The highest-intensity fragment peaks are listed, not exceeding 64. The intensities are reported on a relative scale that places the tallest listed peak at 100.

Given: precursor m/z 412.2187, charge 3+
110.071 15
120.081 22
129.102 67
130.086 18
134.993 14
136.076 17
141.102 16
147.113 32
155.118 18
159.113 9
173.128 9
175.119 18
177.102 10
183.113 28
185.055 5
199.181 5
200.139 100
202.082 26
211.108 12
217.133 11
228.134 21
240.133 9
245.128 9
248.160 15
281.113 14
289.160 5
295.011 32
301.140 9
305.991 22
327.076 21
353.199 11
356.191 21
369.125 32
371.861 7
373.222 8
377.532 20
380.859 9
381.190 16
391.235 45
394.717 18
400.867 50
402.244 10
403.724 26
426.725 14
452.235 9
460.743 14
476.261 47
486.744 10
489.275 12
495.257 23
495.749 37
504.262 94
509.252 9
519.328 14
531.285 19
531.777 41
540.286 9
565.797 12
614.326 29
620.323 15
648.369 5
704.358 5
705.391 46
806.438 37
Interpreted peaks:
y1 +K	147.11
y3 +PF	391.24
y4 +K	519.33
y5 +E	648.37
y6 +G	705.39
y6++	353.20
y7 +T	806.44
y7++	403.72
y8++ +N	460.74
y9++ +S	504.26
b2 +NI	228.13
y1-H2O	129.10
y1-NH3	130.09
y3-H2O	373.22
y7-H2O++	394.72
y8-NH3++	452.24
y9-H2O++	495.26
y9-NH3++	495.75
b2-NH3	211.11
a2	200.14
SN internal	202.08
PF-CO internal	217.13
PF internal	245.13
imm F	120.08
Peptide candidates: {"NISNTGEKPFK": "99%"}
Modifications: none
Error: -0.9 ppm
Bonds covered: 8 of 10
Protein: Zinc finger protein 195 (ZNF195, O14628)
Location: 235-245
Order taken from the database: N1-I2, P9-F10

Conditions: The analysed material came from Homo sapiens. Proteolytic enzyme: trypsin. The experiment used HCD for fragmentation.